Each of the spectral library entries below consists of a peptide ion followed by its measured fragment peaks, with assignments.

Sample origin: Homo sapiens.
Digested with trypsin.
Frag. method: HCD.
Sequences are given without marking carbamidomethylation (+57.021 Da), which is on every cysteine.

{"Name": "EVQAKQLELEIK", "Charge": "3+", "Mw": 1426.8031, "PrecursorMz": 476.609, "masses": [120.081, 129.066, 129.103, 130.087, 138.092, 147.113, 155.118, 156.102, 175.119, 182.093, 183.113, 195.113, 197.129, 200.140, 201.124, 211.108, 215.139, 222.124, 225.124, 228.135, 232.141, 240.099, 242.187, 243.134, 260.197, 308.943, 310.188, 311.170, 322.188, 328.198, 339.167, 340.913, 354.167, 356.217, 371.231, 372.177, 372.226, 387.168, 389.242, 410.202, 421.222, 439.227, 451.229, 452.798, 462.232, 485.263, 502.325, 536.323, 538.298, 550.299, 552.318, 555.325, 591.844, 613.360, 631.370, 648.348, 649.342, 666.359, 697.363, 744.452, 854.503, 855.489, 872.514, 923.492], "heights": [11, 11, 70, 21, 11, 29, 6, 5, 7, 6, 100, 4, 9, 15, 32, 25, 10, 4, 5, 4, 8, 6, 11, 22, 59, 6, 4, 8, 9, 10, 40, 4, 9, 5, 15, 8, 2, 4, 5, 11, 4, 7, 8, 3, 5, 4, 35, 2, 10, 6, 4, 9, 8, 12, 19, 8, 5, 12, 9, 19, 5, 12, 8, 4], "ion": ["", "", "y1-H2O", "y1-NH3", "", "y1", "", "", "", "", "", "", "", "internal AK", "a2", "b2-H2O", "internal LE-CO", "", "internal LE-H2O", "internal VQ", "", "", "y2-H2O", "internal LE", "y2", "", "", "", "", "internal QAK", "b3-H2O", "", "internal ELE-H2O", "internal LEL", "y3-H2O", "internal ELE", "", "", "y3", "b4-H2O", "", "", "", "", "", "internal LELE", "y4", "y9(2+)", "b5-H2O", "", "", "", "y10-NH3(2+)", "y5-H2O", "y5", "", "", "b6-H2O", "", "y6", "y7-H2O", "y7-NH3", "y7", ""]}
Confidence: very strong, 99%

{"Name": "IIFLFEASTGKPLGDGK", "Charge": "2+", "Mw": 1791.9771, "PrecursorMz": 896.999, "masses": [120.081, 121.491, 122.985, 129.103, 133.482, 166.284, 185.092, 189.455, 199.182, 204.135, 227.176, 229.120, 233.166, 243.132, 244.095, 261.160, 284.161, 300.156, 329.224, 339.206, 374.247, 376.185, 383.195, 412.273, 413.205, 484.245, 495.373, 537.186, 555.279, 568.319, 586.323, 771.439, 777.393, 778.760, 890.477, 959.524, 1030.557, 1037.637, 1306.683], "heights": [45, 5, 5, 7, 6, 6, 14, 7, 42, 11, 57, 9, 39, 7, 11, 44, 34, 11, 39, 10, 69, 8, 15, 9, 66, 78, 10, 9, 39, 12, 100, 13, 19, 10, 14, 39, 34, 36, 18], "ion": ["imm F", "", "", "y1-H2O", "", "", "", "", "a2", "y2", "b2", "", "internal IF-CO", "", "", "internal IF", "", "", "", "", "b3", "y4", "internal PLGD", "", "", "", "", "", "", "", "y6", "y8", "", "", "", "y10", "y11", "", "y13"]}
Confidence: very strong, 98%

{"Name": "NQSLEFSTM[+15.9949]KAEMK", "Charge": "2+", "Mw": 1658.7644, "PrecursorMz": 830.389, "masses": [120.080, 126.055, 129.102, 130.086, 132.077, 138.054, 147.112, 175.118, 198.087, 201.122, 209.054, 226.081, 243.108, 278.152, 279.235, 288.200, 295.103, 307.145, 312.129, 313.113, 330.139, 389.187, 425.211, 570.326, 572.265, 577.258, 606.324, 607.319, 614.925, 665.400, 683.414, 709.339, 723.850, 743.291, 748.370, 764.849, 778.365, 780.882, 781.373, 789.378, 798.381, 798.893, 812.384, 821.379, 821.860, 854.397, 877.429, 918.475, 941.438, 1024.497, 1088.499, 1153.556, 1217.546, 1330.613, 1331.644, 1353.650, 1354.626, 1417.657, 1418.643], "heights": [9, 9, 60, 13, 62, 11, 35, 25, 8, 12, 13, 44, 100, 33, 8, 8, 10, 8, 49, 10, 29, 10, 32, 8, 13, 7, 8, 8, 7, 10, 34, 14, 8, 9, 8, 7, 9, 11, 9, 7, 35, 8, 8, 10, 11, 12, 9, 8, 39, 26, 33, 14, 36, 15, 11, 14, 10, 15, 10], "ion": ["imm F", "", "y1-H2O", "y1-NH3", "", "", "y1", "", "", "internal SL", "", "b2-NH3", "b2", "y2", "", "", "", "", "b3-H2O", "b3-NH3", "b3", "y3-H2O", "b4-H2O", "", "b5", "", "y5", "", "", "", "", "y12(2+)", "", "", "", "y13-NH3(2+)", "", "", "", "", "parent-CH4SO(2+)", "", "", "parent-H2O(2+)", "", "y7", "", "", "y8", "", "y9", "y10-CH4SO", "y10", "", "", "", "", "y12", ""]}
Confidence: very strong, 99%

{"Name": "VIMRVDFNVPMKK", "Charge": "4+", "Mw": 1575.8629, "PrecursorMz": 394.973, "masses": [104.053, 120.081, 129.102, 130.086, 147.112, 153.102, 169.133, 175.119, 185.164, 186.123, 197.128, 199.180, 201.105, 213.160, 215.138, 217.137, 229.100, 243.150, 252.153, 257.197, 260.142, 262.118, 275.207, 278.153, 288.203, 311.161, 339.717, 340.219, 348.723, 357.194, 367.702, 375.204, 401.285, 403.765, 404.267, 406.246, 412.769, 438.722, 485.286, 502.243, 502.330, 503.300, 561.360, 563.354, 581.377, 599.384, 602.370, 615.328, 632.313, 649.311, 674.338, 678.429, 682.858, 696.439, 714.395, 735.360, 762.390, 763.353, 834.426, 861.466, 862.441, 876.438, 947.513, 975.512], "heights": [4, 45, 98, 10, 15, 9, 4, 8, 55, 4, 17, 8, 17, 10, 8, 4, 19, 6, 25, 9, 14, 5, 33, 4, 9, 7, 7, 9, 16, 18, 5, 8, 8, 6, 7, 17, 5, 5, 6, 31, 4, 100, 5, 5, 4, 8, 6, 17, 5, 17, 4, 6, 6, 10, 12, 5, 14, 66, 5, 10, 7, 43, 4, 6], "ion": ["imm M", "imm F", "y1-H2O", "y1-NH3", "y1", "", "", "", "a2", "", "", "", "", "b2", "", "", "", "", "y4(2+)", "y2-H2O", "", "", "y2", "", "", "", "", "", "", "internal PMK", "", "", "", "", "", "y3", "", "", "y4-H2O", "internal MRVD", "", "y4", "", "", "", "", "y5", "", "", "", "", "", "y11(2+)", "", "b6", "", "", "", "", "b7", "", "", "a8", "b8"]}
Confidence: very strong, 99%